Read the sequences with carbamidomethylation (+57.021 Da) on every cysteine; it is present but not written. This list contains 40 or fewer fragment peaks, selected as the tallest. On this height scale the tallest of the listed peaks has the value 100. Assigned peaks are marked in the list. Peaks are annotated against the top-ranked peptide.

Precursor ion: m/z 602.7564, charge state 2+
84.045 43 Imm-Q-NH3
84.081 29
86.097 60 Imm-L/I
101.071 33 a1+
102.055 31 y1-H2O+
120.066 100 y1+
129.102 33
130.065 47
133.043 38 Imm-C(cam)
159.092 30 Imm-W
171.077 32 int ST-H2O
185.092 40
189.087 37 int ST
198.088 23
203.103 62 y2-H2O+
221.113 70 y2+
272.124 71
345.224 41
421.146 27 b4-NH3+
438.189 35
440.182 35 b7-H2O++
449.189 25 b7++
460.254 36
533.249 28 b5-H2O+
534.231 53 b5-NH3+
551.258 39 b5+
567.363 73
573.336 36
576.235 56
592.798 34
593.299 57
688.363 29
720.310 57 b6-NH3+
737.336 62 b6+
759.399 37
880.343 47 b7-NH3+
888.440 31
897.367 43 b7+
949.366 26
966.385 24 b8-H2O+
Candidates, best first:
- QDGHLWCSTT	very strong, 99%
Modified residues: only the fixed ones
Calculated mass: 1203.4979 Da
Mass error: +0.3 ppm
Share of listed intensity explained: 57%
Cleavages seen: 5 of 9
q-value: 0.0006
Protein: Fibronectin (FN1, P02751)
Termini: one end was not made by the enzyme

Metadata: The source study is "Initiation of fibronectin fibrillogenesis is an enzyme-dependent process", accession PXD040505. Biological source: Homo sapiens. The digestion used trypsin. Frag. method: HCD.